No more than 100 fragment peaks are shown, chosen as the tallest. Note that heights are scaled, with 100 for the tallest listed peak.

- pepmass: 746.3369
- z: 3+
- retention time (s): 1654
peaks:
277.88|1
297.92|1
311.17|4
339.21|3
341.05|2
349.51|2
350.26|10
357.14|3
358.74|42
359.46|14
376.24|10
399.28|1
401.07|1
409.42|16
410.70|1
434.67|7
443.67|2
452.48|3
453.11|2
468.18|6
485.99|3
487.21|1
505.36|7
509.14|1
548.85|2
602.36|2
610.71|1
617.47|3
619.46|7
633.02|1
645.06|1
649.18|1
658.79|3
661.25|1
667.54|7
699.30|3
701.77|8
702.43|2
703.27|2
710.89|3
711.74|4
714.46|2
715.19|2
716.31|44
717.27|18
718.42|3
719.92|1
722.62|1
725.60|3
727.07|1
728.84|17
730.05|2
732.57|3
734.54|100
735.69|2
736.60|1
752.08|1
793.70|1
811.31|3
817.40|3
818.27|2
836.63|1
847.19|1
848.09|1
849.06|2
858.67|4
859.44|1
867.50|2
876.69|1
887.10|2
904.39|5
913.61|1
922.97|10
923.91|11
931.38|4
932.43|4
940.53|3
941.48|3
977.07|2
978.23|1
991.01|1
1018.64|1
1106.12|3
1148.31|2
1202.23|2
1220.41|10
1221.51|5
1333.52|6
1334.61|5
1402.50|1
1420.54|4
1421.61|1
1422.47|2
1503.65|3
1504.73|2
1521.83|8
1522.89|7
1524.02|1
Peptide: EAGVEMDDEEDLSTPNEK(tmt) (confidence 99%)
Mods: a TMT 6/10/11-plex tag on K18 | Formula: C88[13C]4H146N21[15N]O40S | Mass error: -0.1 ppm | Share of listed intensity explained: 41% | Bonds covered: 8 of 17 | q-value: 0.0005 | Taxon: Mus musculus | Precursor neutral mass: 2235.989 Da
Assignments: y(4) 716.31, y(4)^2 358.74, y(4)+i 717.27, y(5)^2 409.42, b(11) 1220.41, y(1) 376.24, b(13)-H2O^2 701.77, y(2) 505.36, y(3) 619.46, b(12) 1333.52, b(5)-H2O 468.18, b(12)+i 1334.61, y(6) 904.39, b(11)+i 1221.51, b(13) 1420.54, b(17)^2 931.38, b(4)-H2O 339.21, b(13)^2 710.89, y(5) 817.40, b(14)-H2O 1503.65, b(4) 357.14, b(14)-H2O+i 1504.73, y(5)+i 818.27, b(13)+i 1421.61

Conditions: Organisms in this study: Homo sapiens and Mus musculus. The sample: material: sorted blood reticulocytes; method: TMT multiplexed, SPS-MS3 with FAIMS; fraction: BPRP fraction 02. Proteins were proteolysed with trypsin. Fragmentation: CID. Expect fragment mass errors of up to 0.5 m/z.